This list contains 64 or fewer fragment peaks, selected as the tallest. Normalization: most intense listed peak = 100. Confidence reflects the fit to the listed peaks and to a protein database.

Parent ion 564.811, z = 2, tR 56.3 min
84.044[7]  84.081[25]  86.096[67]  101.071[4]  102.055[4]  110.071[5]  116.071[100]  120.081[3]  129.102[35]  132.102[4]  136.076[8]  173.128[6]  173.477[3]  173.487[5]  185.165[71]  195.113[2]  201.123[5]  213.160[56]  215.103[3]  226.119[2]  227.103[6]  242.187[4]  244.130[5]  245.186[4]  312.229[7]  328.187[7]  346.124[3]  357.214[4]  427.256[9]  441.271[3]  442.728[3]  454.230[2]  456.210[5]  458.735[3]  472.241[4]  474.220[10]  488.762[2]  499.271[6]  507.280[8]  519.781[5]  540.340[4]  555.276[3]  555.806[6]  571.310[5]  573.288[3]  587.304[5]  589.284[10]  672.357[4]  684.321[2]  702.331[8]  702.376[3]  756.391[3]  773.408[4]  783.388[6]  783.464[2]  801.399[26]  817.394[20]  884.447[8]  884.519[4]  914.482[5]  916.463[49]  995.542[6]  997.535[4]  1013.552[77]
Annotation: y1 at 116.071 | y5 at 589.284 | y7 at 817.394 | y8 at 916.463 | y8++ at 458.735 | b2 at 213.160 | b3 at 312.229 | b4 at 427.256 | b5 at 540.340 | b7 at 783.464 | b9 at 1013.552 | b9++ at 507.280 | y2-H2O at 227.103 | b9-H2O at 995.542 | a2 at 185.165 | p-H2O++ at 555.806 | internal VD at 215.103 | internal IK at 242.187 | internal KD at 244.130 | internal LVD at 328.187 | internal DTE at 346.124 | internal DIK at 357.214 | internal LVDI at 441.271 | internal DIKD at 472.241 | internal KDTE at 474.220 | Imm-E-H2O at 84.044 | Imm-K-NH3 at 84.081 | Imm-L/I at 86.096 | Imm-E at 102.055
Likeliest peptide: VLVDIKDTEP, high, 99%
Mods: none | Elemental formula: C50H85N11O18 | Theoretical neutral mass: 1127.6074 Da | Intensity explained: 74% | Protein: T-complex protein 1 subunit epsilon (CCT5, P48643) | Position in protein: 155-164 | Precursor neutral mass: 1127.607 Da

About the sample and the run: The sample originates from Homo sapiens. Data were acquired on peptides that had not been treated with a protease. Mass spectrometer Orbitrap Fusion, fragmentation HCD.